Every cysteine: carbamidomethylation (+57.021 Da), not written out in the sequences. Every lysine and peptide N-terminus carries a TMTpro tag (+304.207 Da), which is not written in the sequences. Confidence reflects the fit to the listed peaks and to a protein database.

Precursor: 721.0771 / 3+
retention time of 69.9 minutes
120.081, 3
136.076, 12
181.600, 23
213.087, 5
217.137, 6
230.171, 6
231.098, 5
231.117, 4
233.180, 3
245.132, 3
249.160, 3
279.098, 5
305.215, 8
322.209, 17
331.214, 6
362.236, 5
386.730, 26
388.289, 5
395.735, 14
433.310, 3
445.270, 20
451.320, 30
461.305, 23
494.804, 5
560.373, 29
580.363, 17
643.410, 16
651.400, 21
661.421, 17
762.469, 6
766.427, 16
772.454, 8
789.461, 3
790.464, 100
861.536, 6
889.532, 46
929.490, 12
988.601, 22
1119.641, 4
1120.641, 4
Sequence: GVVTEVVMIYDAEK
Confidence: 0.99
Not ruled out: nothing close
Formula: C85[13C]14H163N17[15N]4O29S; Intensity explained: 76%; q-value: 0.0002; Source protein: DAZ-associated protein 1 (Dazap1, Q9JII5); Position in protein: 137-150; Organism: Mus musculus; Neutral mass: 2160.209 Da; Termini: one end was not made by the enzyme; Order taken from the database: none
Annotated peaks: 136.076 is Imm-Y, 213.087 is internal-TE-H2O, 217.137 is internal-MI-CO, 231.098 is internal-TE, 231.117 is internal-VM, 245.132 is internal-MI, 279.098 is internal-YD, 305.215 is tag ion, 362.236 is b1, 433.310 is a2, 451.320 is y1, 461.305 is b2, 560.373 is b3, 580.363 is y2, 643.410 is b4-H2O, 651.400 is y3, 661.421 is b4, 762.469 is a5, 766.427 is y4, 772.454 is b5-H2O, 790.464 is b5, 861.536 is a6, 889.532 is b6, 929.490 is y5, 988.601 is b7, 1119.641 is b8, 1120.641 is b8 iso1

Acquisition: The sample was obtained from Mus musculus. The protease used was trypsin. The instrument in this experiment was Orbitrap Eclipse; ions were fragmented by HCD.